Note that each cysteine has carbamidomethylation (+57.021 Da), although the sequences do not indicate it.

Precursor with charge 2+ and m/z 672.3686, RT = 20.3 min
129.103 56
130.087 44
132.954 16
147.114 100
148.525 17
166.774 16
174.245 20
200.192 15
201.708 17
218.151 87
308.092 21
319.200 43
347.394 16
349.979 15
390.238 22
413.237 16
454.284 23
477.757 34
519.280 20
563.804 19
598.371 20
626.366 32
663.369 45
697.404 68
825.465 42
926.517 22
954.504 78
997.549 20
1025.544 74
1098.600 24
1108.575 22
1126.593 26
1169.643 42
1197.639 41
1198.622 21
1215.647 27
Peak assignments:
| m/z | ion |
|---|---|
| 147.114 | y1 |
| 218.151 | y2 |
| 954.504 | b8 |
| 1025.544 | b9 |
| 697.404 | b6 |
| 129.103 | y1-18 |
| 663.369 | parent-18^2 |
| 130.087 | y1-17 |
| 319.200 | y3 |
| 825.465 | b7 |
| 1169.643 | a11 |
| 1197.639 | b11 |
| 477.757 | b8^2 |
| 626.366 | b5 |
| 1126.593 | b10 |
| 1098.600 | a10 |
| 390.238 | y4 |
| 926.517 | a8 |
| 1108.575 | b10-18 |
| 598.371 | a5 |
| 519.280 | y5 |
| 997.549 | a9 |
| 563.804 | b10^2 |
| 413.237 | b7^2 |
What it could be:
1. VREQLAQEATAK (prob. 0.99)
Modified residues: none
Theoretical neutral mass: 1342.7205 Da
Precursor error: +1.6 ppm
Backbone bonds with an ion: 7 of 11
Neutral mass: 1342.723 Da
Order not shown by the fragments: V1-L5

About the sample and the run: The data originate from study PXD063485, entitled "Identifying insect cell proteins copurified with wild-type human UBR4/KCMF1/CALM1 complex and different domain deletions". Species: Trichoplusia ni. Recorded for this sample: strain: High Five cells; material: purified recombinant human UBR4/KCMF1/CALM1 complex with copurified insect proteins; extract: HisTrap affinity and size-exclusion purification. The protease used was trypsin. Mass spectrometer: Orbitrap Exploris 480. Fragmentation method: HCD.